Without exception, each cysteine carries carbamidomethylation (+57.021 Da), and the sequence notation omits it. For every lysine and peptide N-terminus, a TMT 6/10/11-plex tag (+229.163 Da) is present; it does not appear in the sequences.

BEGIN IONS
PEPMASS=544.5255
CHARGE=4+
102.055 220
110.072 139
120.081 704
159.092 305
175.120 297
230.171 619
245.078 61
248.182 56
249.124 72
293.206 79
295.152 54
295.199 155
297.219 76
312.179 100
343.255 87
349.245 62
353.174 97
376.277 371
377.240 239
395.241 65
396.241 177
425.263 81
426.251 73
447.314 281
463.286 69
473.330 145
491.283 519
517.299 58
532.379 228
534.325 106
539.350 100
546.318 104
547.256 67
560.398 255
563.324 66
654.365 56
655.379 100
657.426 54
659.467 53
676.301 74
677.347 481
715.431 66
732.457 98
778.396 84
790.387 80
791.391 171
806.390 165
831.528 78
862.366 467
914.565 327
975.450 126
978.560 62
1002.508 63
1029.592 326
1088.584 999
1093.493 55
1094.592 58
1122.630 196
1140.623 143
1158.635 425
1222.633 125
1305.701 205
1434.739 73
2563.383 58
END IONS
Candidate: FNADEFEDM[Oxidation]VAEKR
Assignment confidence: 99%
PTMs: oxidation on M9
Calculated monoisotopic mass: 2174.0720 Da
Precursor error: +0.4 ppm
Intensity explained: 49%
Bonds covered: 10 of 13
Protein's organism: Homo sapiens
Neutral mass: 2174.073 Da
Stretches of unproven order: A3-D4, E7-D8, A11-E12
Peaks accounted for:
175.12  y1
532.38  y2
732.46  y4
831.53  y5
978.56  y6
1222.63  y8
377.24  b1
491.28  b2
677.35  b4
806.39  b5
715.43  y4-NH3
914.57  y6-CH4SO
1029.59  y7-CH4SO
1158.64  y8-CH4SO
1305.70  y9-CH4SO
1434.74  y10-CH4SO
349.25  a1
463.29  a2
534.33  a3
778.40  a5
102.06  Imm-E
120.08  Imm-F
230.17  tag ion

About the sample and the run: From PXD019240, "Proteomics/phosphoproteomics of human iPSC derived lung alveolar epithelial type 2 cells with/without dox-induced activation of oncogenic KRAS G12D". The biological material was derived from Homo sapiens. The sample: strain: iPSC line with NKX2-1 GFP and SFTPC tdTomato reporters; material: iPSC-derived alveolar epithelial type 2 cells; genotype: doxycycline-inducible KRAS G12D in AAVS1; extract: whole proteome; tmt mix: doxycycline vs vehicle. The enzyme used for digestion was trypsin. Recorded on Q Exactive HF-X. Processing: isotope clusters collapsed and converted to charge 1; other peaks left as measured.